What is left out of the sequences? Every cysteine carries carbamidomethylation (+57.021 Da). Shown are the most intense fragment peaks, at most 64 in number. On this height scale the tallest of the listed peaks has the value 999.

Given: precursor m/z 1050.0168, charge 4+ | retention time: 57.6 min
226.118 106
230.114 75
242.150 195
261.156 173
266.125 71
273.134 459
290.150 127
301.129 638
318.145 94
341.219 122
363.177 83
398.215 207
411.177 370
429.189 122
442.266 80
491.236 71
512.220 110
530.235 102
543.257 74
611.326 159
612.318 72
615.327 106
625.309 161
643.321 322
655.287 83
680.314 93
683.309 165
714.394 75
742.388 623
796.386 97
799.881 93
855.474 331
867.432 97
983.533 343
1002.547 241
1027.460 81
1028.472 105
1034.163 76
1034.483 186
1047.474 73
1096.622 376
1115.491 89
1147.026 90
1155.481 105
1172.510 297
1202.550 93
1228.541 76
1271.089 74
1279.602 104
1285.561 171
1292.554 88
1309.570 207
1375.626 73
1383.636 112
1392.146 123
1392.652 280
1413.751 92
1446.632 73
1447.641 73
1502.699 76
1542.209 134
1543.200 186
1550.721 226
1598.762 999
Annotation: [(261.156, "y2 +NK"), (398.215, "y3 +H"), (611.326, "y5 +VN"), (1115.491, "y9"), (1172.510, "y10 +G"), (1309.570, "y11 +H"), (655.287, "y11++"), (1446.632, "y12 +H"), (1147.026, "y20++"), (1279.602, "y22++ +HQ"), (1392.146, "y24++ +PQ"), (1550.721, "y27++ +PGY"), (301.129, "b2 +HY"), (429.189, "b3 +Q"), (530.235, "b4 +T"), (643.321, "b5 +L"), (742.388, "b6 +V"), (855.474, "b7 +I"), (983.533, "b8 +Q"), (1096.622, "b9 +L"), (1413.751, "b12 +PGY"), (1155.481, "y10-NH3"), (1292.554, "y11-NH3"), (1202.550, "y21-NH3++"), (1271.089, "y22-NH3++"), (1383.636, "y24-NH3++"), (1542.209, "y27-NH3++"), (1598.762, "y28-NH3++"), (411.177, "b3-H2O"), (512.220, "b4-H2O"), (625.309, "b5-H2O"), (273.134, "a2"), (615.327, "a5"), (714.394, "a6"), (226.118, "internal-PQ"), (230.114, "internal-QT"), (242.150, "internal-IQ"), (266.125, "internal-QH"), (318.145, "internal-PGY"), (341.219, "internal-VIQ"), (363.177, "internal-PQH"), (442.266, "internal-QTLV"), (491.236, "internal-PQHQ"), (543.257, "internal-PGYPQ"), (680.314, "internal-PGYPQH"), (1392.652, "y24++ isotope"), (1447.641, "y12 isotope")]
Proposed sequence: HYQTLVIQLPGYPQHQTVTTTEITHHGTCQDVNHNK selected as M+1
Estimated probability: 90%
Backbone bonds with an ion: 18 of 35
Measured neutral mass: 4196.038 Da (M+1 peak)

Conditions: Organism(s): Homo sapiens. Conditions of this sample: strain: A431; material: epidermoid carcinoma cells. Digestion of the proteins employed trypsin. Which fragmentation method? HCD.